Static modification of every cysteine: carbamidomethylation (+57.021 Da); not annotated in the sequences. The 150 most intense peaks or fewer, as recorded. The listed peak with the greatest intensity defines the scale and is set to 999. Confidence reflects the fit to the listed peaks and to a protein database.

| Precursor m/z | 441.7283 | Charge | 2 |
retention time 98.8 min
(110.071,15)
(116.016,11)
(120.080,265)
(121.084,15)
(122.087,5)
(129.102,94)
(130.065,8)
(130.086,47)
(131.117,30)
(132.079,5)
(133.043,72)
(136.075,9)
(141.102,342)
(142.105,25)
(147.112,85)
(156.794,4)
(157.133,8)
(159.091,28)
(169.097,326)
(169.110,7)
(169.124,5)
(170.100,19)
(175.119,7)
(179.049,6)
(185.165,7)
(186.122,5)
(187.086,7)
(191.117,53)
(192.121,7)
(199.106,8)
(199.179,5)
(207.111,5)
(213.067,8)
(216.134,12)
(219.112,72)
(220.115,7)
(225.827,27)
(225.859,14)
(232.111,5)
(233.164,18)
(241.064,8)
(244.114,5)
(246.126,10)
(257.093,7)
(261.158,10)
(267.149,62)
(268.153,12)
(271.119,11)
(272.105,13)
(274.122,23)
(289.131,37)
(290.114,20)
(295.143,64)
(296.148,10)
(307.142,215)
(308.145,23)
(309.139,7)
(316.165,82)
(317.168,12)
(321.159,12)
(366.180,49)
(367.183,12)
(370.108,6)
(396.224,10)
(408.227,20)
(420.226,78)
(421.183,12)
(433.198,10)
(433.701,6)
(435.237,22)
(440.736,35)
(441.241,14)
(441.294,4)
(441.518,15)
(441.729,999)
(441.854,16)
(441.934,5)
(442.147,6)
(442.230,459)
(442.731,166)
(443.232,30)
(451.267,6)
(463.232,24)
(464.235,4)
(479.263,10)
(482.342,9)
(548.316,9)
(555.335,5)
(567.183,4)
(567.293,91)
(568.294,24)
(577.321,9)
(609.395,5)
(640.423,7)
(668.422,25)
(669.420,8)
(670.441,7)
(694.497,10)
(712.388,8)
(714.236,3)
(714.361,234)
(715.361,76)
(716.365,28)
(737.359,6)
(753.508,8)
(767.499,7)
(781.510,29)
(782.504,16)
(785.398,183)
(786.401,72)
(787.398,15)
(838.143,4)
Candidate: PAFFLCK 99%
Modified residues: only the fixed ones; Calculated monoisotopic mass: 881.4469 Da; Precursor error: -5.5 ppm; Share of listed intensity explained: 75%; Backbone bonds with an ion: 6 of 6; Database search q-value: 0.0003; Cleavage: one end was not made by the enzyme
Marked peaks: y1 +K at 147.112, y2 +C at 307.142, y3 +L at 420.226, y4 +F at 567.293, y5 +F at 714.361, y6 +A at 785.398, b2 +PA at 169.097, b3 +F at 316.165, b4 +F at 463.232, y1-H2O at 129.102, y1-NH3 at 130.086, y2-H2O at 289.131, y2-NH3 at 290.114, a2 at 141.102, a4 at 435.237, precursor^2 at 441.729, internal AF-CO at 191.117, internal AF at 219.112, internal FL-CO at 233.164, internal LC-CO at 246.126, internal FL at 261.158, internal FF-CO at 267.149, internal LC at 274.122, internal FF at 295.143, internal AFF at 366.180, internal FFL at 408.227, internal AFFL at 479.263, Imm-F at 120.080, Imm-C(cam) at 133.043, Imm-F M+1 at 121.084, a2 M+1 at 142.105, b2 M+1 at 170.100, internal AF-CO M+1 at 192.121, internal AF M+1 at 220.115, internal FF-CO M+1 at 268.153, internal FF M+1 at 296.148, y2 M+1 at 308.145, b3 M+1 at 317.168, internal AFF M+1 at 367.183, b4 M+1 at 464.235, y4 M+1 at 568.294, y5 M+1 at 715.361, y5 M+2 at 716.365, y6 M+1 at 786.401, y6 M+2 at 787.398

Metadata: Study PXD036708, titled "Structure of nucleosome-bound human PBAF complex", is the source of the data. Sample from Homo sapiens. The sample: strain: Expi293F; material: purified recombinant PBAF complex bound to acetylated nucleosome; treatment: DSS cross-linking with ADP-BeF3. The digesting enzyme was trypsin. How were the spectra acquired? On Q Exactive, using HCD.